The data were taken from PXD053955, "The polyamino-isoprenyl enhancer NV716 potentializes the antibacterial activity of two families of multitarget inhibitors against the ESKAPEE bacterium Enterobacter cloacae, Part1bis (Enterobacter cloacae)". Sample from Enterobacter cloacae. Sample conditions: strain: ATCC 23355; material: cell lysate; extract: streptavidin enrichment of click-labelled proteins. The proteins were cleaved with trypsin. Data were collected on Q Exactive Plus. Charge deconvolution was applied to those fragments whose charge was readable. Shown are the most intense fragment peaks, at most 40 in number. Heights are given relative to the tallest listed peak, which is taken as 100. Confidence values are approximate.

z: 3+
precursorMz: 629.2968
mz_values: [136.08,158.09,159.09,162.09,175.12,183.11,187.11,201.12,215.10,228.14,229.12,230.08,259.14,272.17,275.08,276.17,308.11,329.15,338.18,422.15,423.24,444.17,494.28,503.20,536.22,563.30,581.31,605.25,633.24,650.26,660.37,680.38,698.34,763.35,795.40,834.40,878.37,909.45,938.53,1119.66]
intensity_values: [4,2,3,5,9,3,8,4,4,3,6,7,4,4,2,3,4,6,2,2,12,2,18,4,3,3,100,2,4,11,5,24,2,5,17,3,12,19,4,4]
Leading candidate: LDFC[Carbamidomethyl]NLDVNDVSAFTR
Certainty: near certain, 99%
Formula: C81H124N22O28S
Matched intensity: 88%
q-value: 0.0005
Residues the ladder does not order: L1-D2, F3-C4
Marked peaks: 581.31 is y5; 680.38 is y6; 909.45 is y8; 494.28 is y4; 795.40 is y7; 878.37 is b7; 423.24 is y3; 650.26 is b5; 175.12 is y1; 187.11 is VS internal; 230.08 is ND internal; 329.15 is DVN internal; 229.12 is b2; 763.35 is b6; 215.10 is DV internal; 633.24 is b5-NH3; 201.12 is a2; 259.14 is y2-NH3; 503.20 is C[Carbamidomethyl]NLD internal; 308.11 is FC[Carbamidomethyl] internal; 536.22 is b4; 276.17 is y2; 228.14 is NL internal; 563.30 is y5-H2O; 275.08 is C[Carbamidomethyl]N internal; 444.17 is DVND internal; 158.09 is y1-NH3; 422.15 is FC[Carbamidomethyl]N internal